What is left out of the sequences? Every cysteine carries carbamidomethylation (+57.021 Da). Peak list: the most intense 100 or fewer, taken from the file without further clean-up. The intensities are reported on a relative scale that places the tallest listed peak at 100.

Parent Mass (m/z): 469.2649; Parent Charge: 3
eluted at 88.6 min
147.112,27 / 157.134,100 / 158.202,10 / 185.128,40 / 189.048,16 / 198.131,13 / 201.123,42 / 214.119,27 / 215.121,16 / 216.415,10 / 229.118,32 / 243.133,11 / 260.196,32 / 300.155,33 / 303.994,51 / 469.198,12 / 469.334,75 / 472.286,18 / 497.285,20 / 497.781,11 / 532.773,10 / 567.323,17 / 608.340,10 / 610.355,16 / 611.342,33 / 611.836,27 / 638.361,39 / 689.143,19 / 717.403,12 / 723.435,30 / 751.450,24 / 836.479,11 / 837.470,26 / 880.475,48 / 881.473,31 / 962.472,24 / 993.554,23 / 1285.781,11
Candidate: AIDLLYWRDIK
Certainty: 99%
Chemical formula: C67H104N16O17; Explained intensity: 47%; Bond coverage: 7 of 10; Protein: Reticulon (RTN1, E1BP30); Precursor neutral mass: 1404.773 Da
Matched peaks: 157.134 is a2 | 880.475 is y6 | 201.123 is internal-ID-CO | 185.128 is b2 | 611.342 is y9^2+ | 300.155 is b3 | 229.118 is internal-ID | 260.196 is y2 | 881.473 is y6 isotope | 147.112 is y1 | 993.554 is y7 | 497.285 is y7^2+ | 717.403 is y5

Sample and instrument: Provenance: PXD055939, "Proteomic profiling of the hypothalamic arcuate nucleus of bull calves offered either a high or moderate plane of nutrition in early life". The sample comes from Bos taurus. Conditions of this sample: material: hypothalamic arcuate nucleus. Peptides were generated by digestion with trypsin. Acquired on Q Exactive HF with HCD.